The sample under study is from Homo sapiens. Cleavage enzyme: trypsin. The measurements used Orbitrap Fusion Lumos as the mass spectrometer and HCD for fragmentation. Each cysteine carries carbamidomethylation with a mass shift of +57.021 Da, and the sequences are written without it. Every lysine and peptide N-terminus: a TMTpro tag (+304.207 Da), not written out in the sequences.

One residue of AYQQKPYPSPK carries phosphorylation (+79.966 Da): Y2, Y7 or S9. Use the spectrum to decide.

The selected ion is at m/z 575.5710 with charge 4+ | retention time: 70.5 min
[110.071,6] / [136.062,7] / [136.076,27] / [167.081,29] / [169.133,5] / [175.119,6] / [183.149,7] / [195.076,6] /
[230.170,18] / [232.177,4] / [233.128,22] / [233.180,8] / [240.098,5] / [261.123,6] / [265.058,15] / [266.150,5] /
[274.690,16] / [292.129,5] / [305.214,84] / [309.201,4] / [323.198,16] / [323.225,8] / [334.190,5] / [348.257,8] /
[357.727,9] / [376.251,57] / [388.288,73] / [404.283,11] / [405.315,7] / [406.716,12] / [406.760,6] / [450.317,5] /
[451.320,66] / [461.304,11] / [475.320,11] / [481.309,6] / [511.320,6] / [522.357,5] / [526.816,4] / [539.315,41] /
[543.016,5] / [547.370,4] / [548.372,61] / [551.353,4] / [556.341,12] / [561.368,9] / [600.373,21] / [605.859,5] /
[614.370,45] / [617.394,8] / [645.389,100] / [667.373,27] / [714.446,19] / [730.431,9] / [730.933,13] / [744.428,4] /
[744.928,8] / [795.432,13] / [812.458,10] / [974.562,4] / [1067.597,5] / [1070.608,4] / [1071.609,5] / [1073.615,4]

Modification at S9 explains y4^2+ at 406.716 and b7^2+ at 744.428; modification at Y7 does not. When tested against b2 at 539.315, b5^2+ at 614.370 and b3 at 667.373, the placement at S9 holds and the placement at Y2 does not. Modified at S9: AYQQKPYPS(ph)PK.

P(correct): 0.99
Assignments: imm Y 136.076, int(PY-CO) 233.128, int(PY) 261.123, int(PS(ph)) 265.058, y2^2+ 274.690, int(YQ) 292.129, tag ion 305.214, y3-H3PO4^2+ 309.201, a1 348.257, y4-H3PO4^2+ 357.727, b1 376.251, y4^2+ 406.716, y1 451.320, a2 511.320, b2 539.315, y2 548.372, int(QK) 561.368, b5-NH3^2+ 605.859, b5^2+ 614.370, y3-H3PO4 617.394, b3 667.373, y4-H3PO4 714.446, b7^2+ 744.428, b7^2+ isotope 744.928, b4 795.432, y6-H3PO4 974.562